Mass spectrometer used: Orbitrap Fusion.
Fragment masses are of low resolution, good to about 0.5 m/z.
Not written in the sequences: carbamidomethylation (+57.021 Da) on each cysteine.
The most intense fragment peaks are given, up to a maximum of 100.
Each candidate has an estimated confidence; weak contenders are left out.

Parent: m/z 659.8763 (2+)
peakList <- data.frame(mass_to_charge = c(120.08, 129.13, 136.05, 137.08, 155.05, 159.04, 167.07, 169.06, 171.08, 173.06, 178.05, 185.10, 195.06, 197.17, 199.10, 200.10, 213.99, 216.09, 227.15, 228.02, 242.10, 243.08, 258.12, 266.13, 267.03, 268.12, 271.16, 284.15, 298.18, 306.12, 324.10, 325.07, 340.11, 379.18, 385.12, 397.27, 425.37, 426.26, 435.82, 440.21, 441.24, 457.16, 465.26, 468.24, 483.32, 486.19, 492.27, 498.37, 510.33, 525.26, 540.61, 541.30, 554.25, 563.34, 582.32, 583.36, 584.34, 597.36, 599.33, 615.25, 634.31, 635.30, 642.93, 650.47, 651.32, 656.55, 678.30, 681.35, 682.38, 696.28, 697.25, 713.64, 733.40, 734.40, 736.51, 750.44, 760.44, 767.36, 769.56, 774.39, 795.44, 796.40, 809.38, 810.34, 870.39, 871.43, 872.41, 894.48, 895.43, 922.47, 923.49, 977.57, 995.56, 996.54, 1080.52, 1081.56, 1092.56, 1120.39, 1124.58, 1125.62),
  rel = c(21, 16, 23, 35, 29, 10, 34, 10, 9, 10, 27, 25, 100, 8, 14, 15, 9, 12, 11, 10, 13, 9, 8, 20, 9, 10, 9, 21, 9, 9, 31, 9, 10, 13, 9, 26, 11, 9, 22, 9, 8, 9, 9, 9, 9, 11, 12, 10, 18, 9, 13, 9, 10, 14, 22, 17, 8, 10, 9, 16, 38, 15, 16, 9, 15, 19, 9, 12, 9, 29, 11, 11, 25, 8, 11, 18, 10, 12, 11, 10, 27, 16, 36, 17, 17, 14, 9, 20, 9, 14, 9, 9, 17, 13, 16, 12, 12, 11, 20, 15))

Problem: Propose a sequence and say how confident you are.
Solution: GHETSALLILEK[+8.0142] 99%

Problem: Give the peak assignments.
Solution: {"195.06": "b(2)", "809.38": "b(8)", "137.08": "y(1)-H2O", "167.07": "a(2)", "324.10": "b(3)", "696.28": "b(7)", "155.05": "y(1)", "397.27": "y(3)", "284.15": "y(2)", "266.13": "y(2)-H2O", "894.48": "y(8) or a(9)", "1124.58": "y(10)", "510.33": "y(4)", "810.34": "b(8) M+1", "995.56": "y(9)", "1125.62": "y(10) M+1", "922.47": "b(9)", "996.54": "y(9) M+1", "379.18": "y(3)-H2O", "492.27": "y(4)-H2O", "697.25": "b(7) M+1", "736.51": "y(6)", "923.49": "b(9) M+1", "306.12": "b(3)-H2O", "678.30": "b(7)-H2O", "977.57": "y(9)-H2O"}

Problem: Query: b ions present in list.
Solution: b2, b3, b7, b8 and b9.

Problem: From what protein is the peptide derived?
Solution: Serine/threonine-protein phosphatase 6 regulatory ankyrin repeat subunit A (ANKRD28, O15084), residues 901 to 912.

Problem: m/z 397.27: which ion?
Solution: Identity of m/z 397.27: y(3) - the last 3 residues (LEK), charge 1+.